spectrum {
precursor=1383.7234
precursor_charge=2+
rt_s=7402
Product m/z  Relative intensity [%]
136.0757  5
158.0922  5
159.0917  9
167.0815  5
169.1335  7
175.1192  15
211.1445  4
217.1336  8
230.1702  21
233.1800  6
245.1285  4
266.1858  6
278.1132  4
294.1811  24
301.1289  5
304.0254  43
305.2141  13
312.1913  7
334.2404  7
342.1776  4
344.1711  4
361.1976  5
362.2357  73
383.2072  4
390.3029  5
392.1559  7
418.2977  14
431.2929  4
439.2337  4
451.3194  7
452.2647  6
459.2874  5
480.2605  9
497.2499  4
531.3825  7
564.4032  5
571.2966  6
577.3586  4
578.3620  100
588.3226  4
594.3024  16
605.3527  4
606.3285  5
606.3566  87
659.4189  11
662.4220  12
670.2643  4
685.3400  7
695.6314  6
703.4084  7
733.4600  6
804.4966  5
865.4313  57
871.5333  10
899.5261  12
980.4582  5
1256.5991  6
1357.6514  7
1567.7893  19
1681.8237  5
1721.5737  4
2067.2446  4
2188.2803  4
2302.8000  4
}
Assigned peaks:
* 175.12 = y1
* 361.20 = y2
* 588.32 = y4
* 865.43 = y6
* 980.46 = y7
* 1256.60 = y9
* 1357.65 = y10
* 1567.79 = y12
* 1681.82 = y13
* 362.24 = b1
* 459.29 = b2
* 606.36 = b3
* 703.41 = b4
* 899.53 = b6
* 158.09 = y1-NH3
* 344.17 = y2-NH3
* 571.30 = y4-NH3
* 685.34 = y5-NH3
* 334.24 = a1
* 431.29 = a2
* 578.36 = a3
* 871.53 = a6
* 211.14 = int PI
* 217.13 = int PF-CO
* 245.13 = int PF
* 278.11 = int YN
* 294.18 = int PPV
* 301.13 = int WN
* 312.19 = int PIT
* 342.18 = int PFP
* 383.21 = int PVW
* 392.16 = int YNN
* 439.23 = int PFPP
* 480.26 = int PPVW
* 497.25 = int PVWN
* 594.30 = int PPVWN
* 136.08 = immonium Y
* 159.09 = immonium W
* 305.21 = whole tag
Possible identities:
  (tmtpro)-GPFPPVWNPITYLDYNNLWR	99%
Elemental formula: C128[13C]7H189N29[15N]2O32 | Theoretical neutral mass: 2765.4290 Da | Error: +1.2 ppm | Bonds covered: 14 of 19 | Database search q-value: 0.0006 | Stretches of unproven order: P5-V6, P9-I10, Y12-L13, Y15-N16, N17-L18

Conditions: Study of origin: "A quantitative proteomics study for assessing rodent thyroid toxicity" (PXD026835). Organism: Rattus norvegicus. Proteins were digested with trypsin. Fragmentation by HCD; spectra measured on Q Exactive HF.